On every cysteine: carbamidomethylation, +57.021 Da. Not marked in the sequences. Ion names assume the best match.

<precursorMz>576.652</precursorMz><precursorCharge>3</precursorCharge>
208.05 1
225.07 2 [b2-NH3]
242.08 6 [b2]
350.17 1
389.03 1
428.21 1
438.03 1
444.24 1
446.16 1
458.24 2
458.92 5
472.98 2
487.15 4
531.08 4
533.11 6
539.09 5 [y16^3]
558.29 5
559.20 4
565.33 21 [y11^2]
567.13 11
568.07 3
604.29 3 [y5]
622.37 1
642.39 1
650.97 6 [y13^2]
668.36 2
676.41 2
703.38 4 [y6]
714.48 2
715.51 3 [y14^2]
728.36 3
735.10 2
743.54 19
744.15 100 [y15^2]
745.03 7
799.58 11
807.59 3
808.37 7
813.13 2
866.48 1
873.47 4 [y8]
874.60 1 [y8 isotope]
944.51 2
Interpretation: LQGEGLSVAGIVCHVGK[Label:2H(4)]
ID confidence: near certain
Modified residues: a SILAC label on K17
Monoisotopic mass: 1726.9338 Da
Share of listed intensity explained: 57%
Bond coverage: 8 of 16
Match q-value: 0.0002
From protein: Dehydrogenase/reductase SDR family member 2, mitochondrial (DHRS2, Q13268)
Location: 80-96
Species: Homo sapiens
Observed mass: 1726.934 Da
Stretches of unproven order: G5-L6, S7-A9, G10-I11, C13-K17

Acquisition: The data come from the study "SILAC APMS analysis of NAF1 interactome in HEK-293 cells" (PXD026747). Material from Homo sapiens was analysed. Conditions of this sample: strain: Flp-In T-REx 293; material: cells; time: 3 h induction. Enzyme used for proteolysis: trypsin. The instrument in this experiment was LTQ Orbitrap Elite. The fragment scans are low resolution (about ±0.5 m/z).